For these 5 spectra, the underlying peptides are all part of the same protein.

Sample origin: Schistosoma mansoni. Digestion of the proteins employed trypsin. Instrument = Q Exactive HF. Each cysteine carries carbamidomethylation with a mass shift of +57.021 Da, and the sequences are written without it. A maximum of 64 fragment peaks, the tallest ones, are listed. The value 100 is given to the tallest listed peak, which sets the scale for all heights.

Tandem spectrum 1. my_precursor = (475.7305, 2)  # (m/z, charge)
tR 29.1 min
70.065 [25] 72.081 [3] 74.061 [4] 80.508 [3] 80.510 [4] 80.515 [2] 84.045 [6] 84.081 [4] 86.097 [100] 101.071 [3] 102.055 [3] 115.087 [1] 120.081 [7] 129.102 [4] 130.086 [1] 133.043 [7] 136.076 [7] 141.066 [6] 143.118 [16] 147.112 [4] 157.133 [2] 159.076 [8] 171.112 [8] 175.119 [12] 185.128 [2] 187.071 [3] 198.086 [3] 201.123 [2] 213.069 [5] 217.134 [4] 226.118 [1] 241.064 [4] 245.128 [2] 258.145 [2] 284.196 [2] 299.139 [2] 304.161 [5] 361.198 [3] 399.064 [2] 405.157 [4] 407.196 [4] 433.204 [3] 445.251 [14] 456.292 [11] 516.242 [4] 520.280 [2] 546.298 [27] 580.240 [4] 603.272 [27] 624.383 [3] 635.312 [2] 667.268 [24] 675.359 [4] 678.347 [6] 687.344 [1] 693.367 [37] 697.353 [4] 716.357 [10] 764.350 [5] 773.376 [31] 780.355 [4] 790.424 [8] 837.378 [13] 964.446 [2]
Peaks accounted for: 175.119 y1; 304.161 y2; 433.204 y3; 580.240 y4; 667.268 y5; 780.355 y6; 837.378 y7; 171.112 b2; 284.196 b3; 516.242 y4-64; 603.272 y5-64; 716.357 y6-64; 773.376 y7-64; 143.118 a2; 258.145 internal-GLS; 84.045 imm(E-18); 86.097 imm(L/I); 102.055 imm(E)
Peptide: LGLSM[+15.9949]EER - 90%

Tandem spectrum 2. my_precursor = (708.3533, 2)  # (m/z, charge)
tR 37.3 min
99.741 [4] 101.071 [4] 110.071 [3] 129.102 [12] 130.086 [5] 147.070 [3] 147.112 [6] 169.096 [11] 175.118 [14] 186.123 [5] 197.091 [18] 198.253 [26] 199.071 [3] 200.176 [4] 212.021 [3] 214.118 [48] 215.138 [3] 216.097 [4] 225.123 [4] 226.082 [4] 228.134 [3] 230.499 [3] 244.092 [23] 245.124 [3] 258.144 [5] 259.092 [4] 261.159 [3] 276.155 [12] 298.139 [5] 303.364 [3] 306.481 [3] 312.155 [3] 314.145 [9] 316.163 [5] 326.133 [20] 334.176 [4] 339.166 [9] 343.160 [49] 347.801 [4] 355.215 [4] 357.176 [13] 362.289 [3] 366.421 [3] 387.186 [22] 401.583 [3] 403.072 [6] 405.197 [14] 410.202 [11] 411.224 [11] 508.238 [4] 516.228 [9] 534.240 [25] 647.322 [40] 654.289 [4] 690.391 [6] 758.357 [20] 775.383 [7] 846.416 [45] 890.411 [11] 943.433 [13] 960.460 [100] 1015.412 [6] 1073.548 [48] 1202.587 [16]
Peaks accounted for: 147.112 y1; 276.155 y2; 405.197 y3; 534.240 y4; 647.322 y5; 775.383 y6; 846.416 y7; 960.460 y8; 1073.548 y9; 1202.587 y10; 214.118 b2; 343.160 b3; 129.102 y1-18; 130.086 y1-17; 258.144 y2-18; 387.186 y3-18; 516.228 y4-18; 758.357 y6-17; 943.433 y8-17; 197.091 b2-17; 326.133 b3-17; 186.123 a2; 216.097 internal-NE-28; 226.082 internal-NE-18; 228.134 internal-LN; 244.092 internal-NE; 259.092 internal-EE; 314.145 internal-NAQ; 339.166 internal-NEL-18; 357.176 internal-NEL; 101.071 imm(Q)
Peptide: VNELNAQLEEEK - 99%

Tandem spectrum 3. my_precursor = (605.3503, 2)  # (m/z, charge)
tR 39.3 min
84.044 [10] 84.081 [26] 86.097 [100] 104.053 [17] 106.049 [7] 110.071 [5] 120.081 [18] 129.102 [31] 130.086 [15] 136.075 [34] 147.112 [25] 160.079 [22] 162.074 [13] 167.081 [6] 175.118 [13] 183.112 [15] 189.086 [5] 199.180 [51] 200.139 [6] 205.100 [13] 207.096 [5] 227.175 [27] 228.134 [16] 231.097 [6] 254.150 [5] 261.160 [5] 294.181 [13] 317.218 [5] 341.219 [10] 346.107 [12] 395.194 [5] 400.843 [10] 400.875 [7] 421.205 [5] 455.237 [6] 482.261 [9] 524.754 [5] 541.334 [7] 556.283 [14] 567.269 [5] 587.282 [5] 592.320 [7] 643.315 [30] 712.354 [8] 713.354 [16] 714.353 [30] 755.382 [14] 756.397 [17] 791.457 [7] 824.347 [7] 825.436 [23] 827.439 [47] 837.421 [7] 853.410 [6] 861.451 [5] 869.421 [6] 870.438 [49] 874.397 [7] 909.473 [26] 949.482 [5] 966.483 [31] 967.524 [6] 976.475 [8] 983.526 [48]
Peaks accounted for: 147.112 y1; 455.237 y4; 556.283 y5; 643.315 y6; 756.397 y7; 870.438 y8; 983.526 y9; 227.175 b2; 129.102 y1-18; 130.086 y1-17; 853.410 y8-17; 199.180 a2; 189.086 internal-ST; 200.139 internal-LN-28; 228.134 internal-LN; 341.219 internal-ILN; 84.081 imm(K-17); 86.097 imm(L/I); 110.071 imm(H)
Peptide: LILNLSTGNHK - 99%

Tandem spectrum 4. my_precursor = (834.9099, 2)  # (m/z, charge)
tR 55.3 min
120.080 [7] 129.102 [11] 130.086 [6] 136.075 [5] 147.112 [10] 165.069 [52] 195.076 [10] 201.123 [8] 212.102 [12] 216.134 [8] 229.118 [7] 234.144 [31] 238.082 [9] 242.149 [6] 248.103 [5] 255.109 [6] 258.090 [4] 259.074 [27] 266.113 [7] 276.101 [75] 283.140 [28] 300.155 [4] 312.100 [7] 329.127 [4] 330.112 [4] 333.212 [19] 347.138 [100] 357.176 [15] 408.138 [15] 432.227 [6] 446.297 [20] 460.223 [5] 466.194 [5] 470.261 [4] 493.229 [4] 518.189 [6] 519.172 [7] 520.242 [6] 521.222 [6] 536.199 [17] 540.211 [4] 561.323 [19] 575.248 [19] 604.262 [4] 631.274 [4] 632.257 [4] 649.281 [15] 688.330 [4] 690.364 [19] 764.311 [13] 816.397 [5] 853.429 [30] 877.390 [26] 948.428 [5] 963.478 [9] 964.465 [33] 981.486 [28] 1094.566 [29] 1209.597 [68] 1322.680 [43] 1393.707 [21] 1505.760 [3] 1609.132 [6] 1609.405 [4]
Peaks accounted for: 147.112 y1; 234.144 y2; 333.212 y3; 446.297 y4; 561.323 y5; 690.364 y6; 853.429 y7; 981.486 y8; 1094.566 y9; 1209.597 y10; 1322.680 y11; 1393.707 y12; 276.101 b2; 347.138 b3; 460.223 b4; 575.248 b5; 688.330 b6; 816.397 b7; 129.102 y1-18; 130.086 y1-17; 216.134 y2-18; 963.478 y8-18; 964.465 y8-17; 212.102 b2-64; 258.090 b2-18; 259.074 b2-17; 283.140 b3-64; 329.127 b3-18; 330.112 b3-17; 248.103 a2; 432.227 a4; 201.123 internal-ID-28; 229.118 internal-ID; 242.149 internal-IQ; 300.155 internal-AID; 357.176 internal-DIQ; 408.138 internal-YED; 470.261 internal-IDIQ; 520.242 internal-DIQY; 521.222 internal-YEDI; 536.199 internal-QYED; 136.075 imm(Y)
Peptide: M[+15.9949]QAIDIQYEDIVSK - 99%

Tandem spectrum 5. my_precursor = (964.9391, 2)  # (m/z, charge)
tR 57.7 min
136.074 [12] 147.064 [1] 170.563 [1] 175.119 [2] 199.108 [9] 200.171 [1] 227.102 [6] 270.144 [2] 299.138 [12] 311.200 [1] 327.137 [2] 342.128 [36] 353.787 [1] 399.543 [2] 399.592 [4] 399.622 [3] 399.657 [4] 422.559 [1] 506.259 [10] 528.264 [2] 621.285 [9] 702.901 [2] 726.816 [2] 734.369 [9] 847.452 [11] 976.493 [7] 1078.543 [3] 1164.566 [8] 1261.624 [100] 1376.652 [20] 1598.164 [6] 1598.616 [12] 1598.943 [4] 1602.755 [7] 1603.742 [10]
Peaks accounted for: 175.119 y1; 506.259 y4; 621.285 y5; 734.369 y6; 847.452 y7; 976.493 y8; 1164.566 y10; 1261.624 y11; 1376.652 y12; 1602.755 y14; 327.137 b2; 299.138 a2; 199.108 internal-PE-28; 227.102 internal-PE; 342.128 internal-PED; 528.264 internal-PSTEL; 136.074 imm(Y)
Peptide: YYPEDPSTELIDETTR - 99%

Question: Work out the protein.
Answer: Putative merlin/moesin/ezrin/radixin (G4VND1).

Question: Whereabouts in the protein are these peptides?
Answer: YYPEDPSTELIDETTR (84-99), LILNLSTGNHK (278-288), VNELNAQLEEEK (364-375), LGLSMEER (395-402), MQAIDIQYEDIVSK (504-517).

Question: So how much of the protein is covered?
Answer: The protein has 543 residues and they cover 61 of them (11%).